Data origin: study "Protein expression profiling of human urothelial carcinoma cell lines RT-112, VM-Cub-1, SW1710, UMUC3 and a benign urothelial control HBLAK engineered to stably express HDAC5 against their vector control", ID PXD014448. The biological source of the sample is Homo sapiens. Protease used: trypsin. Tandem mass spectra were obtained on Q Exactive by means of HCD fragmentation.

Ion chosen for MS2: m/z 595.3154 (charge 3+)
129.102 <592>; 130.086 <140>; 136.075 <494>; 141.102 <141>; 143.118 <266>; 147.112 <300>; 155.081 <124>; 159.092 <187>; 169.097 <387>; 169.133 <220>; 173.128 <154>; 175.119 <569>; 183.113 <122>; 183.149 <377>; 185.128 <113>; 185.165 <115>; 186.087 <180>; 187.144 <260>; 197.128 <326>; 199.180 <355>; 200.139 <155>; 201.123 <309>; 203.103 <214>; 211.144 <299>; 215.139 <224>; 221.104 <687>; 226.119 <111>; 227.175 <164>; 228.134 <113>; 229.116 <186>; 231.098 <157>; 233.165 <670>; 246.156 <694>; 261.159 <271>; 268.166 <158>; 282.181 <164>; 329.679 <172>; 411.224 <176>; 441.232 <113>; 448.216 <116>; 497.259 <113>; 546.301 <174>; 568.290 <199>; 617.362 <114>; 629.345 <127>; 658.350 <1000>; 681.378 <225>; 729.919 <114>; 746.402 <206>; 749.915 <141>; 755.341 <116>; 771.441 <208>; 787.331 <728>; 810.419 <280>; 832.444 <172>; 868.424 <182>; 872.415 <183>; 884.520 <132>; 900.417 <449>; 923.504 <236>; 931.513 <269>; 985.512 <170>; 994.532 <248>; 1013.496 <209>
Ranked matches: no reliable match
Observed mass: 1782.924 Da